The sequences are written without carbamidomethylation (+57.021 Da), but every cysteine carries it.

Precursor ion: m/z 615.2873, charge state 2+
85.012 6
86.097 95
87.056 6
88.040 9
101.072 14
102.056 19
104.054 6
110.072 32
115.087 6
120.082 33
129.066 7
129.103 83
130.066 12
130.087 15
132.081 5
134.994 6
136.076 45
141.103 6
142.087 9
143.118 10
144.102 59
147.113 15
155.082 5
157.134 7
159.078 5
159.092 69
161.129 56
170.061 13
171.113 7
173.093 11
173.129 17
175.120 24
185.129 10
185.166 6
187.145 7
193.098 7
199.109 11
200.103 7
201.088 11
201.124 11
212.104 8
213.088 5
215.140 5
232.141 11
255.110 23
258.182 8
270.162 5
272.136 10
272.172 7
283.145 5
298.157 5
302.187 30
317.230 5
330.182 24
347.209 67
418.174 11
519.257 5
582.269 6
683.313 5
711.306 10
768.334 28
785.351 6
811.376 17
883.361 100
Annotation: none made
Rank 1: no confident match
Neutral mass: 1228.560 Da

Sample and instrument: The study's record names Candidatus Kuenenia stuttgartensis and Candidatus Brocadia sapporoensis. Conditions of this sample: material: enrichment culture biomass. Enzyme: trypsin. Tandem mass spectra were obtained on Q Exactive by means of HCD fragmentation.